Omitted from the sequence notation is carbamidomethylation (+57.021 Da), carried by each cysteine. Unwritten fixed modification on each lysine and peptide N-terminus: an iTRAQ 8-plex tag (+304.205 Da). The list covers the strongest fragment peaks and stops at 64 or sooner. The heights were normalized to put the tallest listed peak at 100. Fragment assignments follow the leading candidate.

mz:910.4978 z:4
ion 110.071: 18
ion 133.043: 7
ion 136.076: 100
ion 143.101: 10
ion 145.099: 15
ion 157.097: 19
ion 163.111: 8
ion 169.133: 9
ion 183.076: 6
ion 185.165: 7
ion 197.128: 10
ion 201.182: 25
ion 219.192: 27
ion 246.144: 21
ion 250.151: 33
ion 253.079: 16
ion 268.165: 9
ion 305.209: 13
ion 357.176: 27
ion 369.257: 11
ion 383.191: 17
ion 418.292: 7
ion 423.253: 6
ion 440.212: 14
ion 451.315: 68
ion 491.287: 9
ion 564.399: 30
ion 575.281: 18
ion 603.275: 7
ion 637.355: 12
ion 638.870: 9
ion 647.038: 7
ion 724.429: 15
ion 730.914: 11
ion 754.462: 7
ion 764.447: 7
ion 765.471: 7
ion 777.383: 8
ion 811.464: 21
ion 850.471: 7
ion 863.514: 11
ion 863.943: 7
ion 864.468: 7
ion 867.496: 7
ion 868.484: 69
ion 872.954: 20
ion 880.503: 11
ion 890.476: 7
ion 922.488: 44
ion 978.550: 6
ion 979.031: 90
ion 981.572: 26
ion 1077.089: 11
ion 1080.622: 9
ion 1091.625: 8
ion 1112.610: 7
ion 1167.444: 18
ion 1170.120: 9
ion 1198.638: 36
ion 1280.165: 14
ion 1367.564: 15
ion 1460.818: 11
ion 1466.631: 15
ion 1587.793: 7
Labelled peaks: y1 451.32 | y2 564.40 | y3 724.43 | y4 811.46 | y5 868.48 | y6 981.57 | y6++ 491.29 | b5 764.45 | b6 863.51 | b8 1091.63 | b15++ 872.95 | b16++ 922.49 | b17++ 979.03 | b19++ 1077.09 | b20++ 1112.61 | b21++ 1170.12 | b22++ 1198.64 | b23++ 1280.17 | y5-H2O 850.47 | b15-H2O++ 863.94 | int(GV) 157.10 | int(PV-CO) 169.13 | int(PV) 197.13 | int(PVA) 268.17 | int(PVAD) 383.19 | int(PVADG) 440.21 | int(PVADGY) 603.28 | immonium H 110.07 | immonium C(cam) 133.04 | immonium Y 136.08
Candidate: SLTGTVIDSGDGVTHVIPVADGYVIGSCIK
ID confidence: 99%
PTMs: only the fixed ones
Elemental formula: C146[13C]14H264N40[15N]2O51S
Monoisotopic mass: 3637.9487 Da
Error: +3.7 ppm
Bonds covered: 17 of 29
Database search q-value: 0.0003
From protein: Actin-related protein 3 (C7M84_008669, A0A423T941)
Position in protein: 218-247
Organism: Penaeus vannamei
Observed mass: 3637.962 Da
Order taken from the database: S1-T5, I7-D8, S9-H15, P18-V19

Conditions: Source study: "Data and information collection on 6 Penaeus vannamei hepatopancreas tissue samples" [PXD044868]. This sample is of Penaeus vannamei origin. Conditions of this sample: material: hepatopancreas; treatment: white spot syndrome virus infection; time: 12 h post infection. Cleaved with trypsin. Data acquired on Q Exactive HF.